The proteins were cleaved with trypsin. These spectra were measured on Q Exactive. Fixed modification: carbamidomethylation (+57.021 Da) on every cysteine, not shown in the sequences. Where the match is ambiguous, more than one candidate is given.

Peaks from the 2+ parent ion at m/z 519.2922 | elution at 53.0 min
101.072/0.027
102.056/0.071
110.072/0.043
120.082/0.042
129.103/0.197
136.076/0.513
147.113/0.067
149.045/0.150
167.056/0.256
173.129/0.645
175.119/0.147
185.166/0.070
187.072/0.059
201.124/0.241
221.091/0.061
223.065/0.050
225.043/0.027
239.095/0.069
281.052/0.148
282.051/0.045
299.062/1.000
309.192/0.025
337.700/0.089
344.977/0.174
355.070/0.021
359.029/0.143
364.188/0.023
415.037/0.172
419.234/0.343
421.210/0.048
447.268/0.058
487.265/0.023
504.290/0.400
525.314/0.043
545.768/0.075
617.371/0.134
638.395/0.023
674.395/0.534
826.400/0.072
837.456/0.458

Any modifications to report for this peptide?
No modification to report.

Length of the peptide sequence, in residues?
A total of 10 residues.

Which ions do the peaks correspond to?
ion	m/z
y1+	175.119
y4+	447.268
y5+	504.290
y6+	617.371
y6++	309.192
y7+	674.395
y7++	337.700
y8+	837.456
y8++	419.234
b2+	201.124
b3+	364.188
b4+	421.210
y5-NH3+	487.265
a2+	173.129
internal YG	221.091
immonium Y	136.076

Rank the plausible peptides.
SLYGLGGSKR
Certainty: 0.99

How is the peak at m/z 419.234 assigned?
m/z 419.234 is y8++: the last 8 residues (YGLGGSKR), charge 2+.